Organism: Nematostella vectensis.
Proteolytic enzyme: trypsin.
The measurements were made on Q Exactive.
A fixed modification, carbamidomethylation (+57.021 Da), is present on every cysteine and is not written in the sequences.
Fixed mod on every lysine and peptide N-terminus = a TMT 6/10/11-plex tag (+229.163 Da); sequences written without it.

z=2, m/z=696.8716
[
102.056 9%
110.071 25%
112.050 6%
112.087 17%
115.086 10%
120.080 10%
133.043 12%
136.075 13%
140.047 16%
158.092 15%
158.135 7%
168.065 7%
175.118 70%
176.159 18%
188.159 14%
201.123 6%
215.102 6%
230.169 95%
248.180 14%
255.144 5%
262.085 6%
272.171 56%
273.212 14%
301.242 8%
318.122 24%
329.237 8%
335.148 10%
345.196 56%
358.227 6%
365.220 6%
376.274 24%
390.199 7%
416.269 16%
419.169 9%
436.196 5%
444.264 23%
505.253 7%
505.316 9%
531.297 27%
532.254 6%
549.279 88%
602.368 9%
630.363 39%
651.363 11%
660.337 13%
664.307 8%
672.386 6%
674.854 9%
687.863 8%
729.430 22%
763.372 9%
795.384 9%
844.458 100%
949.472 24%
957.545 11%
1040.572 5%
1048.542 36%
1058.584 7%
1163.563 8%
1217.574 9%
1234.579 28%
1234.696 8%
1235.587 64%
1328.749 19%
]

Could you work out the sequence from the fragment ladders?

The precursor sits at m/z 696.8716 with charge 2+, so the neutral mass is 1391.729 Da.

y-ion ladder, read starting at the C-terminus, from H2O plus a proton (19.018):
y1 175.118: +156.100 = R
y2 335.148: +160.030 = C(+57.02)
y3 436.196: +101.048 = T
y4 549.279: +113.083 = L/I
y5 664.307: +115.028 = D
y6 763.372: +99.065 = V
y8 949.472: +186.100 = a gap that fits S + V (order open)
y9 1048.542: +99.070 = V
Taking the last y ion from MH+ leaves 344.19 = D with the terminal +229.16

With a proton (1.007) as the starting point, the b ladder from the N-terminus reads:
b1 345.196: +344.189 = D with the terminal +229.16
b2 444.264: +99.068 = V
b3 531.297: +87.033 = S
b4 630.363: +99.066 = V
b5 729.430: +99.067 = V
b6 844.458: +115.028 = D
b7 957.545: +113.087 = L/I
b8 1058.584: +101.039 = T
Step from the final b ion to the whole peptide (MH+ - H2O): 316.14 = a gap that fits C(+57.02) + R (order open)

Match: DVSVVDLTCR, calculated mass 1391.728 Da. Telling L from I takes more than these masses.

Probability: 99%
Annotation: {"112.087": "imm R-NH3", "133.043": "imm C(cam)", "158.092": "y1-NH3", "175.118": "y1", "215.102": "int. VD", "230.169": "tag ion", "262.085": "int. TC", "318.122": "y2-NH3", "335.148": "y2", "345.196": "b1", "416.269": "a2", "419.169": "y3-NH3", "436.196": "y3", "444.264": "b2", "531.297": "b3", "532.254": "y4-NH3", "549.279": "y4", "602.368": "a4", "630.363": "b4", "664.307": "y5", "687.863": "precursor-H2O++", "729.430": "b5", "763.372": "y6", "844.458": "b6", "949.472": "y8", "957.545": "b7", "1040.572": "b8-H2O", "1048.542": "y9", "1058.584": "b8"}